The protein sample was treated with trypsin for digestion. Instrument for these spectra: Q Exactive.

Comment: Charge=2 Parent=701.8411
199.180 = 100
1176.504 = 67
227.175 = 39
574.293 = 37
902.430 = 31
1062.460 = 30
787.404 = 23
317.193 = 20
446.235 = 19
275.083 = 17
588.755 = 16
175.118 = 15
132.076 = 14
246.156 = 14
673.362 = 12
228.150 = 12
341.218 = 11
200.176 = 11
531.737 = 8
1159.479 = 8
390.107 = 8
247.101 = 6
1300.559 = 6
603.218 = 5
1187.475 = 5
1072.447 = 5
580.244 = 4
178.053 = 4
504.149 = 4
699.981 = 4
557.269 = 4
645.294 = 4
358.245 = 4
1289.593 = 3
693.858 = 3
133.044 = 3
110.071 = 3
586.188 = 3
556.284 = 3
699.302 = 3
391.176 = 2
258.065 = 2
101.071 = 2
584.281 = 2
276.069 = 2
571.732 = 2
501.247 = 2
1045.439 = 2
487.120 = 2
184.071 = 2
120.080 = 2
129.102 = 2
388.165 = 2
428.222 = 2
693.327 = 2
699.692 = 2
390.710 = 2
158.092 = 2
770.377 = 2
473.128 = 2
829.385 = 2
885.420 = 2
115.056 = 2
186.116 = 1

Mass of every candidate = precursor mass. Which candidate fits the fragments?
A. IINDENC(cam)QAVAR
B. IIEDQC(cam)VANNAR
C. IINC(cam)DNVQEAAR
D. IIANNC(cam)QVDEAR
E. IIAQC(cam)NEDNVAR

The answer is C.

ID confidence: 99%
Peak labels:
101.071: imm(Q)
133.044: imm(C(cam))
158.092: y(1)-NH3
175.118: y(1)
199.180: a(2)
227.175: b(2)
246.156: y(2)
275.083: NC(cam) internal
317.193: y(3)
341.218: b(3)
388.165: INC(cam) internal
390.107: NC(cam)D internal
428.222: y(4)-H2O
446.235: y(4)
501.247: b(4)
504.149: NC(cam)DN internal
531.737: y(9)^2
556.284: y(5)-H2O
557.269: y(5)-NH3
574.293: y(5)
580.244: y(10)-NH3^2
588.755: y(10)^2
645.294: y(11)^2
673.362: y(6)
693.327: prec-NH3^2
770.377: y(7)-NH3
787.404: y(7)
829.385: b(7)
902.430: y(8)
1045.439: y(9)-NH3
1062.460: y(9)
1159.479: y(10)-NH3
1176.504: y(10)
1289.593: y(11)